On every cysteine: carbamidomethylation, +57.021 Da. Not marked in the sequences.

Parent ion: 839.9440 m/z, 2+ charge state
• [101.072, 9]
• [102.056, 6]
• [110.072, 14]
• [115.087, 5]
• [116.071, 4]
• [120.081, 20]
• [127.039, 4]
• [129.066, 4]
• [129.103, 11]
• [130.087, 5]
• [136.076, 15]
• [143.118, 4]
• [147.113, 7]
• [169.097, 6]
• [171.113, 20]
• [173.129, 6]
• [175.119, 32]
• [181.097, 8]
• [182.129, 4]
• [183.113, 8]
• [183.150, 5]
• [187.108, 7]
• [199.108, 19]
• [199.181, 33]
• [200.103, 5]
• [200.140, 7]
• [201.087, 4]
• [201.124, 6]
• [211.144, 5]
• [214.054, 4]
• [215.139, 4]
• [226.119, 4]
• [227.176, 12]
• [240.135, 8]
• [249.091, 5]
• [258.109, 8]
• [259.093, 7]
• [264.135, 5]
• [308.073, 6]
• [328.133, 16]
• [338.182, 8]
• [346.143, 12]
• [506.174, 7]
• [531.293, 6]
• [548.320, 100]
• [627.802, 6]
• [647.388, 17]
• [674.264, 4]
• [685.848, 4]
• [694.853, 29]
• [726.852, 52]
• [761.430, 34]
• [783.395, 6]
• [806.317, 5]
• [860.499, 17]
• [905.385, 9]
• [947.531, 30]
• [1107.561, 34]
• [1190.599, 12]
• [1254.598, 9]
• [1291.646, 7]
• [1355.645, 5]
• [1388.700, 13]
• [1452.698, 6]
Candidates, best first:
* ILPTM(ox)CSVNVPLYR (prob. 0.99)
Modifications: oxidation on M5 | Monoisotopic mass: 1677.8582 Da | Precursor mass error: +9.1 ppm
Fragment assignments: 136.076 [immonium Y], 169.097 [internal-SV-H2O], 171.113 [internal-PT-CO], 175.119 [y1], 181.097 [internal-PT-H2O], 183.150 [internal-LP-CO], 187.108 [internal-SV], 199.108 [internal-PT], 199.181 [a2], 211.144 [internal-LP], 227.176 [b2], 249.091 [internal-TM(ox)], 308.073 [internal-M(ox)C], 328.133 [internal-PTM(ox)-H2O], 338.182 [y2], 346.143 [internal-PTM(ox)], 506.174 [internal-PTM(ox)C], 531.293 [y4-NH3], 548.320 [y4], 627.802 [y10++], 647.388 [y5], 694.853 [y12-CH4SO++], 726.852 [y12++], 761.430 [y6], 783.395 [y13++], 860.499 [y7], 947.531 [y8], 1107.561 [y9], 1190.599 [y10-CH4SO], 1254.598 [y10], 1291.646 [y11-CH4SO], 1355.645 [y11], 1388.700 [y12-CH4SO], 1452.698 [y12]

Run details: Canvas samples extracted in GuHCl/TCEP/CAA/Tris at 80°C, LysC then trypsin digestion, C18 stage-tip cleanup; nanoLC C18 77 min gradient, DDA on Q Exactive HF (pilot top12, main top10) or Q Exactive HF-X. Recorded for this sample: material: painting ground layer (canvas). The digest was prepared with trypsin. Instrument used: Q Exactive HF. Fragmentation used: HCD.